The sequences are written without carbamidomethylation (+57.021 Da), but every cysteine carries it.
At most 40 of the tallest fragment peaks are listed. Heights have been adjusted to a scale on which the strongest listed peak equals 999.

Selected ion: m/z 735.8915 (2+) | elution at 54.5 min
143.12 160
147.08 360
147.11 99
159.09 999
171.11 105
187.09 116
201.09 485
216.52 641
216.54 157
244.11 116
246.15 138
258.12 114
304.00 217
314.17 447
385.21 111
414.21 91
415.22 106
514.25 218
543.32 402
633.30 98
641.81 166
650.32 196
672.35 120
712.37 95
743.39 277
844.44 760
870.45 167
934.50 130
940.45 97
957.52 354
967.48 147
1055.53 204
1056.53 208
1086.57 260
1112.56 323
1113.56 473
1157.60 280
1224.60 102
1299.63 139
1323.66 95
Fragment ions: 844.44: y(8), 201.09: b(2), 314.17: b(3), 543.32: y(5), 957.52: y(9), 1157.60: y(11), 743.39: y(7), 1086.57: y(10), 514.25: b(5), 672.35: y(6), 385.21: b(4), 415.22: internal AEIT, 147.11: y(1), 414.21: y(8)-NH3²⁺
Peptide: AEIAEITAEPVAEK
ID confidence: confident
Elemental formula: C64H107N15O24; Monoisotopic mass: 1469.7613 Da; Error: +4.8 ppm; Share of listed intensity explained: 41%; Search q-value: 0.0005; From protein: Uncharacterized protein map1ab isoform X1 (map1ab, A0AC58IY35); Protein positions: 758-771; Protein's organism: Danio rerio

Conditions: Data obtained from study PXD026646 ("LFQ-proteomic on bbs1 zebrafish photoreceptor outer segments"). Sample species: Danio rerio. Recorded for this sample: material: photoreceptor outer segments (retina); genotype: bbs1 knockout; time: adult, 5 months; extract: sucrose gradient enriched outer segments. The peptides result from digestion with trypsin. MS2 spectra: HCD, acquired on Q Exactive HF.